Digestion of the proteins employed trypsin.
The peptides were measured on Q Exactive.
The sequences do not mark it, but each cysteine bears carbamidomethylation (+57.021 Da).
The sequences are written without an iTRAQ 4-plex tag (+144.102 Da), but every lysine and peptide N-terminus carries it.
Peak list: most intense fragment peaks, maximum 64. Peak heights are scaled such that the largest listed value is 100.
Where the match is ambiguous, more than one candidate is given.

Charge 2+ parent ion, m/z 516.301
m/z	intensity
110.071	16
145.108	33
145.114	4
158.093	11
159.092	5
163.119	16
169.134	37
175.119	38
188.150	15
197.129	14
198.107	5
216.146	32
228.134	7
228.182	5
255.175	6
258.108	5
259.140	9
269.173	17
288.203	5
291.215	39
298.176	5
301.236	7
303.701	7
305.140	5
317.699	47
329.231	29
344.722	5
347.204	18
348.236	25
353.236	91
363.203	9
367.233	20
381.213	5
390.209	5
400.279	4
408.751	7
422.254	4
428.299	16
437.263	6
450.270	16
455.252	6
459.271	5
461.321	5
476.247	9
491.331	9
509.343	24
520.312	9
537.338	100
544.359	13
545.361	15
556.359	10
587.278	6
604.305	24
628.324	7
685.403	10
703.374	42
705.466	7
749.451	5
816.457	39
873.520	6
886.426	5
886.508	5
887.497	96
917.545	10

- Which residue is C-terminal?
  It is arginine (R).

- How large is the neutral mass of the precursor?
  By the relation M = (m/z − 1.00728) × 2, M is 1030.587 Da.

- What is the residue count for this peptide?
  The peptide is 8 residues long.

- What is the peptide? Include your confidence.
  AIVQEATR (99%)

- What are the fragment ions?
  703.374 y_6
816.457 y_7
175.119 y_1
145.108 whole tag
216.146 b_1
329.231 b_2
604.305 y_5
347.204 y_3
428.299 b_3
188.150 a_1
158.093 y_1-NH3
556.359 b_4
685.403 b_5
476.247 y_4
259.140 y_2-NH3
301.236 a_2
587.278 y_5-NH3